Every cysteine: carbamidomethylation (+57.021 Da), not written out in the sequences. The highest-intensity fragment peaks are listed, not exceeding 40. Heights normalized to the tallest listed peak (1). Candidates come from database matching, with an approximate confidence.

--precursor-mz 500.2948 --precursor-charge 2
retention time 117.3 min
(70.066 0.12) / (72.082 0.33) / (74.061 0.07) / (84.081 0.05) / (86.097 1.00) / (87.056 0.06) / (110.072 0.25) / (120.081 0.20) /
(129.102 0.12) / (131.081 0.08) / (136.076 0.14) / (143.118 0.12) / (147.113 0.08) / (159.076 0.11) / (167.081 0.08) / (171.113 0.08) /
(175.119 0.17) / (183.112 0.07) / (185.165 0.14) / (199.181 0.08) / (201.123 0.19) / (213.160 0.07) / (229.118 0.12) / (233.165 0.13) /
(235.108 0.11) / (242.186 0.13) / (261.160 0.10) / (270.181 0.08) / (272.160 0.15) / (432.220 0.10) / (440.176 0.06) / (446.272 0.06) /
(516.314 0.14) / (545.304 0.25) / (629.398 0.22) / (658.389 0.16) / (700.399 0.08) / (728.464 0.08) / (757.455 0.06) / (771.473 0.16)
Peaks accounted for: [(175.119, "y1+"), (432.220, "y3+"), (545.304, "y4+"), (658.389, "y5+"), (771.473, "y6+"), (229.118, "b2+"), (201.123, "a2+"), (185.165, "internal VL-CO"), (213.160, "internal VL"), (72.082, "immonium V"), (86.097, "immonium L/I")]
Best hit: EVLLLQER [secure]
Theoretical neutral mass: 998.5760 Da; Error: -1.0 ppm; Share of listed intensity explained: 47%; Bond coverage: 5 of 7; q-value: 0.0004; Precursor neutral mass: 998.575 Da; Order not fixed by the main ion series: E1-V2, Q6-E7
Apparently also in the isolation window: SALVLGIAQK (2+, m/z 500.31): y1+ 147.113, b2+ 159.076, b3+ 272.160, y5+ 516.314, y6+ 629.398, y7+ 728.464

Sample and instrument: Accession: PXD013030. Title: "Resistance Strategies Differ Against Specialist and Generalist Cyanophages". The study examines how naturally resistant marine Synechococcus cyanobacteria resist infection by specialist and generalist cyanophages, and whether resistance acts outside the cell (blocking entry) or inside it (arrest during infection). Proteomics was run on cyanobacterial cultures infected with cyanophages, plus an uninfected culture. Digest: trypsin. The instrument in this experiment was Q Exactive; ions were fragmented by HCD.